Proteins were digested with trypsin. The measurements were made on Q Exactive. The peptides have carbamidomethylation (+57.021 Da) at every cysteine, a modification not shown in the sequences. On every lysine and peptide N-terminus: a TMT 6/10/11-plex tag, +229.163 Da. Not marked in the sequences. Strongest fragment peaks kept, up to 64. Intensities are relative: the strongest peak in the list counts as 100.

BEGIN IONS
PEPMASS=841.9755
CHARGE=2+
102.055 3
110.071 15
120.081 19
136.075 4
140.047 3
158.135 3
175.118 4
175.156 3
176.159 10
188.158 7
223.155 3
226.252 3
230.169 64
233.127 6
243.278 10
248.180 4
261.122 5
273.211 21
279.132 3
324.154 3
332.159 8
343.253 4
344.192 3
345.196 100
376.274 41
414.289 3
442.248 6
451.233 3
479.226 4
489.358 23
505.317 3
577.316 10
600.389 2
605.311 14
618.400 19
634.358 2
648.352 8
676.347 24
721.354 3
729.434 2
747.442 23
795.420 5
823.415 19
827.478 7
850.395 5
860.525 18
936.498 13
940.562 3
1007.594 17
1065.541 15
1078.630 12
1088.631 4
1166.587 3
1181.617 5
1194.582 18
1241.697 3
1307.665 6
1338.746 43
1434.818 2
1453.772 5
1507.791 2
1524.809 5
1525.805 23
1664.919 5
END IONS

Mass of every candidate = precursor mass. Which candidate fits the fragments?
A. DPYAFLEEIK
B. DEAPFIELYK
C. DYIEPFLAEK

Choice A, DPYAFLEEIK. b and y ions matched in the spectrum: 18 for A, 4 for B and 5 for C.

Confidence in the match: 0.99
Peak assignments:
- 345.196: b1
- 230.169: intact tag
- 1338.746: y9
- 376.274: y1
- 676.347: b4
- 489.358: y2
- 747.442: y4
- 823.415: b5
- 618.400: y3
- 120.081: imm(F)
- 1194.582: b8
- 860.525: y5
- 1007.594: y6
- 1065.541: b7
- 605.311: b3
- 936.498: b6
- 1078.630: y7
- 577.316: a3
- 332.159: internal PYA
- 648.352: a4
- 233.127: internal PY-CO
- 1307.665: b9
- 442.248: b2
- 795.420: a5
- 261.122: internal PY
- 479.226: internal PYAF
- 136.075: imm(Y)
- 1166.587: a8
- 1241.697: y8
- 721.354: internal PYAFLE
- 102.055: imm(E)
- 600.389: y3-H2O
- 729.434: y4-H2O